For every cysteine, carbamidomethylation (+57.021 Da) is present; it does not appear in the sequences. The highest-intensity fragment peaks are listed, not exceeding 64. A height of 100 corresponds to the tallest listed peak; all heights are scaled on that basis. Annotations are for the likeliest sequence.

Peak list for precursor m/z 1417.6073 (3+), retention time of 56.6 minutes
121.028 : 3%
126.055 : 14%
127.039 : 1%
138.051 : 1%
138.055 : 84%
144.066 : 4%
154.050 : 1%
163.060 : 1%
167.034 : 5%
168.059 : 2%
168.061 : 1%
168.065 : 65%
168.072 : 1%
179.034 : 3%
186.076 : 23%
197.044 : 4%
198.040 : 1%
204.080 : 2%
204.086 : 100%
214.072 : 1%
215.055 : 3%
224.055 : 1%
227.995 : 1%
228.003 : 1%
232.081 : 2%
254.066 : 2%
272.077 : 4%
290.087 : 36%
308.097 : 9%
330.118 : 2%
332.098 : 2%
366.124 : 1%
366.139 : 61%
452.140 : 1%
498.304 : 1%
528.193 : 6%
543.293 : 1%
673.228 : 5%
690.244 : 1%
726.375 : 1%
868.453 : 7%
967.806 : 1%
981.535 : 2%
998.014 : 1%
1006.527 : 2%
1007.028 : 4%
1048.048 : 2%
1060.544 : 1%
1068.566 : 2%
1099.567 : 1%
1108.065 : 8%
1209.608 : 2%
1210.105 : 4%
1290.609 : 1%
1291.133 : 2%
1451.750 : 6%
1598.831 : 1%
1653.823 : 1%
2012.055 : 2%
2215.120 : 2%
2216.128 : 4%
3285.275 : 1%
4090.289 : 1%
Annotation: 498.304 = y4, 868.453 = y8, 981.535 = y9 +L, 1068.566 = y10 +S, 1451.750 = y14, 726.375 = y14^2, 1598.831 = y15 +F, 543.293 = b5-H2O, 138.055 = HexNAc fragment, 144.066 = HexNAc fragment, 168.065 = HexNAc-2H2O, 186.076 = HexNAc-H2O, 204.086 = HexNAc, 290.087 = NeuGc-H2O, 308.097 = NeuGc, 366.139 = HexHexNAc, 528.193 = Hex2HexNAc, 1006.527 = Y0^2, 1108.065 = Y1^2, 1209.608 = Y2^2, 2012.055 = Y0, 2215.120 = Y1, 1007.028 = Y0^2+i, 1210.105 = Y2^2+i, 2216.128 = Y1+i
Match: VN(HexNAc4Hex5NeuGc2)LSFPSAQSLPASDTHLK via the M+2 peak, high, 90%
Modified residues: an N-glycan of composition HexNAc4Hex5NeuGc2 on N2
Formula: C173H278N30O92
Calculated mass: 4247.7997 Da
Bond coverage: 6 of 18
Protein: Pregnancy zone protein (Pzp, Q61838)
Position in protein: 567-585
Organism: Mus musculus

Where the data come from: This sample is of Mus musculus origin. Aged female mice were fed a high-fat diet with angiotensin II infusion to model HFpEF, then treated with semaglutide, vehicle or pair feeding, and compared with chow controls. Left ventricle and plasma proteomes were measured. Sample conditions: material: blood plasma. Enzyme used for proteolysis: trypsin. How were the ions fragmented? By HCD.